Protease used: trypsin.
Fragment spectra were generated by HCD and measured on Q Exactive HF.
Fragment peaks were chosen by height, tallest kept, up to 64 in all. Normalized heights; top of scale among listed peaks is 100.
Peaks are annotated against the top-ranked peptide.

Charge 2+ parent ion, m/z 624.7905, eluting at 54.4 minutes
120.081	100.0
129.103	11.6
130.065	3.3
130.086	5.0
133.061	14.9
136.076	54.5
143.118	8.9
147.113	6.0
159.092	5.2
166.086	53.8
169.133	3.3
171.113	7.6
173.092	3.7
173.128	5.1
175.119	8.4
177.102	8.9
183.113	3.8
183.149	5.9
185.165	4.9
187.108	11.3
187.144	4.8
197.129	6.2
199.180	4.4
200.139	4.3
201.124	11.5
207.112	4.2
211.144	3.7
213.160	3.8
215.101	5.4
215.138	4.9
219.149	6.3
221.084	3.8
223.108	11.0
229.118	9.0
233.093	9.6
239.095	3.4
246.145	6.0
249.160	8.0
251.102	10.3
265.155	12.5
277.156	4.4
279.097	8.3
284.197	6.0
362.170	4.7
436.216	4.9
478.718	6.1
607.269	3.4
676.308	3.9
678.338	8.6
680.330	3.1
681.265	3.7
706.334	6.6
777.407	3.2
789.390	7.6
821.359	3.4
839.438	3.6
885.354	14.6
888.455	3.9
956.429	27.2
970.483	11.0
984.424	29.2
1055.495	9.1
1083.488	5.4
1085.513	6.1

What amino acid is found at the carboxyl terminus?
Phenylalanine, symbol F.

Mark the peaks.
120.081 -> immonium F, 136.076 -> immonium Y, 166.086 -> y1, 251.102 -> a2, 265.155 -> y2, 279.097 -> b2, 681.265 -> b5, 839.438 -> y7, 885.354 -> b7, 956.429 -> a8, 970.483 -> y8, 984.424 -> b8, 1055.495 -> a9, 1083.488 -> b9, 1085.513 -> y9

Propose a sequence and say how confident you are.
YDMDRFGVVF
Estimated probability: 0.99

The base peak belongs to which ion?
m/z 120.081 is due to immonium F, that is, the immonium ion of phenylalanine.

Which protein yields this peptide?
NADH dehydrogenase [ubiquinone] iron-sulfur protein 7, mitochondrial (Ndufs7, Q9DC70), residues 112 to 121.

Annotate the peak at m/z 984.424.
The signal at m/z 984.424 is annotated b8: the first 8 residues (YDMDRFGV), charge 1+.

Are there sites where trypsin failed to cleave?
No cut occurred after R5, so the count is 1.